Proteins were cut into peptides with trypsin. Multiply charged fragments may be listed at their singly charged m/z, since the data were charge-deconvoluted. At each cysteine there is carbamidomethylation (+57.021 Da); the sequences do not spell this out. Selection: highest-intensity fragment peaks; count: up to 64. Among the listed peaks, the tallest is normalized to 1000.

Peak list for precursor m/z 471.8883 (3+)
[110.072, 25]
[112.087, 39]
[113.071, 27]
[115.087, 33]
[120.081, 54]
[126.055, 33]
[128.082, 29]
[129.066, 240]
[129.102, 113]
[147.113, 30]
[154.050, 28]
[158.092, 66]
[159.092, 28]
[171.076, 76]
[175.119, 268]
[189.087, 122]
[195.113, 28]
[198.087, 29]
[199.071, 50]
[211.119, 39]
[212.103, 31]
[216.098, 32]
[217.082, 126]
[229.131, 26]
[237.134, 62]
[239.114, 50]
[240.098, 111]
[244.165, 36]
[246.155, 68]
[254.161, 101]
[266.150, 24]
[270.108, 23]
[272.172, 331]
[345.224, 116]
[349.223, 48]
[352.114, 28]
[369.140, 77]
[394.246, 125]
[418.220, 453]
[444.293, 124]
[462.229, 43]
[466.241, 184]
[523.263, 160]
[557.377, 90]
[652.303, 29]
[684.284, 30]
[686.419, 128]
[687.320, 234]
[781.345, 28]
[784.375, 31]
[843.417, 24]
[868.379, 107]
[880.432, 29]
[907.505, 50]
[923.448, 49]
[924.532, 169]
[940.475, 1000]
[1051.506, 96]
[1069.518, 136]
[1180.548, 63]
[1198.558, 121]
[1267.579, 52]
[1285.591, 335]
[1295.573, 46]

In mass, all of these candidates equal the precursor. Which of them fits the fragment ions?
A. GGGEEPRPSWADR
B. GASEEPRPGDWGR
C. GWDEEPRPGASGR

B; GASEEPRPGDWGR. A count of matched b and y ions gives 1 for A, 10 for B and 1 for C.

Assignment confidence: confident
Annotation:
y8	940.475
y3	418.220
y11	1285.591
y1	175.119
b2	129.066
y6	687.320
internal PRPGD	523.263
y9	1069.518
internal SE	217.082
internal SE-CO	189.087
y10	1198.558
internal PR	254.161
y9-H2O	1051.506
y1-NH3	158.092
y10-H2O	1180.548
y11-H2O	1267.579
internal SE-H2O	199.071
y8-NH3	923.448
y8-NH3++	462.229
Imm-R-NH3	112.087
b3	216.098
b3-H2O	198.087
Imm-W	159.092
y7	843.417
internal PGD	270.108